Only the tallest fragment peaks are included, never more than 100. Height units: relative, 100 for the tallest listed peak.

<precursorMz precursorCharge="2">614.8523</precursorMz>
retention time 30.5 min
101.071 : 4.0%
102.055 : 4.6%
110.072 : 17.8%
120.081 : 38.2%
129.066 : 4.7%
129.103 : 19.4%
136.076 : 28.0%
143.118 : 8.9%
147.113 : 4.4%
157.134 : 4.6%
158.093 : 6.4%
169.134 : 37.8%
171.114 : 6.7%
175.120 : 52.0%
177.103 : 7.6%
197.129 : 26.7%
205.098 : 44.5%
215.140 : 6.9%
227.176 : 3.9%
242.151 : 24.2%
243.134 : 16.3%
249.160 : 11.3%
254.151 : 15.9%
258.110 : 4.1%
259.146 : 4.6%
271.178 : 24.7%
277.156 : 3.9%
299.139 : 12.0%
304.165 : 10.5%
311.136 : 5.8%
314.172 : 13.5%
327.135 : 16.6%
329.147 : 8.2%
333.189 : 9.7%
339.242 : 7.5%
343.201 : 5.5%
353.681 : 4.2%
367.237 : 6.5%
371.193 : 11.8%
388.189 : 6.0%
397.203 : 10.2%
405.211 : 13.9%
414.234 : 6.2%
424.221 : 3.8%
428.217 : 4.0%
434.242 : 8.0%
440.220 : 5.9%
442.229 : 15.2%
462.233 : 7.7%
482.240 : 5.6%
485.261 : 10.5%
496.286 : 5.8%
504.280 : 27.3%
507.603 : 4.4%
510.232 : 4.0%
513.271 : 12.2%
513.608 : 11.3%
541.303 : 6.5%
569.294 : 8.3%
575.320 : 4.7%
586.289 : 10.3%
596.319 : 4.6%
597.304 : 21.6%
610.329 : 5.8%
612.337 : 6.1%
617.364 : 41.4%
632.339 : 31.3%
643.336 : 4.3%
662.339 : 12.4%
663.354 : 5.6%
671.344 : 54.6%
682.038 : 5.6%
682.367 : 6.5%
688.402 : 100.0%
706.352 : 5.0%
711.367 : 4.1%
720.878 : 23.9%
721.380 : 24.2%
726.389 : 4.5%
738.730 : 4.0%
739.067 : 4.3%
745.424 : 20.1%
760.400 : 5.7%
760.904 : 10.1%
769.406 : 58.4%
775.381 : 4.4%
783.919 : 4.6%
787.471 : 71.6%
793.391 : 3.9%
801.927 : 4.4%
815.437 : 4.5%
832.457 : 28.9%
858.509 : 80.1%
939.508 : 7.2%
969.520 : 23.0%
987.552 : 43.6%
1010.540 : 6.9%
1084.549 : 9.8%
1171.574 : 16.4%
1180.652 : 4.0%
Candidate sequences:
1) GALEAVAIVTER | firm, 99%
Molecular formula: C53H93N15O18; Monoisotopic mass: 1227.6823 Da; Protein: Formate dehydrogenase, alpha subunit, selenocysteine-containing (fdnG-1, Q72EJ1); Precursor neutral mass: 1227.690 Da; Residues the ladder does not order: G1-A2
Peak assignments:
ion	m/z
y(1)	175.120
y(2)	304.165
y(3)	405.211
y(4)	504.280
y(5)	617.364
y(6)	688.402
y(7)	787.471
y(8)	858.509
y(9)	987.552
b(2)	129.066
b(3)	242.151
b(4)	371.193
b(5)	442.229
b(6)	541.303
b(7)	612.337
y(1)-NH3	158.093
y(3)-NH3	388.189
b(5)-H2O	424.221
a(2)	101.071
a(4)	343.201
a(5)	414.234
int(ALE)	314.172
imm E	102.055
Likely also present: FGVPVGLSDHSLGLEASR [z=3] - b(2) 205.098, y(3) 333.189, y(4) 462.233, y(5) 575.320, y(6) 632.339, y(7) 745.424, y(8) 832.457, y(9) 969.520, y(10) 1084.549, y(11) 1171.574

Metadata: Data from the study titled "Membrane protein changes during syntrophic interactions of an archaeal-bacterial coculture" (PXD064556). The study's record names Nitratidesulfovibrio vulgaris str. Hildenborough and Methanococcus maripaludis S2. Conditions of this sample: material: whole cells; medium: CCMA medium, anaerobic, 37 °C; time: stationary phase. The protease used was trypsin. Data were collected with HCD fragmentation on Orbitrap Exploris 480.